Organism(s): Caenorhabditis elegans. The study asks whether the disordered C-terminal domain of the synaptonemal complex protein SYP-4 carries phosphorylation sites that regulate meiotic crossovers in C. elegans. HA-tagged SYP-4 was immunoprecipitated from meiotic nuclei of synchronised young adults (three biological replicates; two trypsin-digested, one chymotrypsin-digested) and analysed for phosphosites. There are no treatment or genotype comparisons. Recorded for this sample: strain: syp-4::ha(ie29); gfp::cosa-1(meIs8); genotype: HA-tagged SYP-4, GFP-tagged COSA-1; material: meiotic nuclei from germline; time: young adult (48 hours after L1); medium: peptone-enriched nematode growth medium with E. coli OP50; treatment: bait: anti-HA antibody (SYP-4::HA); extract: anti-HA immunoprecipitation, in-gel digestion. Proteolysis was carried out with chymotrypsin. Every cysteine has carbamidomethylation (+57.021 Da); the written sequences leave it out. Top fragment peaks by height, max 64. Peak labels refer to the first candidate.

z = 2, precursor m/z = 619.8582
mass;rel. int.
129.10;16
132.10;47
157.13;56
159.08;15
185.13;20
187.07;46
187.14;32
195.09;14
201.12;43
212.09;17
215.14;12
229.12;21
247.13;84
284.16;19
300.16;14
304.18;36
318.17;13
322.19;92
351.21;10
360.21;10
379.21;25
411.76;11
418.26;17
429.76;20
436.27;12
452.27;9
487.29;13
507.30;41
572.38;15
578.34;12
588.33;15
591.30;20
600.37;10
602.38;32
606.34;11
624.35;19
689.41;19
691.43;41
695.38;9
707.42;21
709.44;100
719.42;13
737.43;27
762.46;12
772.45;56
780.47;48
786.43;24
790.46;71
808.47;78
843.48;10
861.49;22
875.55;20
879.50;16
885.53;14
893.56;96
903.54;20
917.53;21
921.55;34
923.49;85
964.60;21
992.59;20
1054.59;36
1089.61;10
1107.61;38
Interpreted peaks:
132.10 y1 +L
247.13 y2 +D
318.17 y3 +A
917.53 y9
1054.59 y10 +H
185.13 b2 +AL
322.19 b3 +H
379.21 b4 +G
507.30 b5 +K
707.42 b7 +IS
808.47 b8 +T
921.55 b9 +I
992.59 b10 +A
1107.61 b11 +D
229.12 y2-H2O
300.16 y3-H2O
843.48 y8-NH3
304.18 b3-H2O
602.38 b6-H2O
689.41 b7-H2O
790.46 b8-H2O
903.54 b9-H2O
452.27 b9-H2O++
1089.61 b11-H2O
157.13 a2
780.47 a8
893.56 a9
964.60 a10
159.08 int(AD-CO)
187.07 int(AD)
187.14 int(TI-CO)
195.09 int(HG)
201.12 int(IS)
215.14 int(TI)
436.27 int(LHGK)
Hits: {"ALHGKISTIADL": "confident, 99%"}
PTMs: none
Molecular formula: C55H95N15O17
Bond coverage: 9 of 11
Protein match: Small-subunit processome Utp12 domain-containing protein (CELE_T10B5.3, O76407)
Residues: 189-200
Species: Caenorhabditis elegans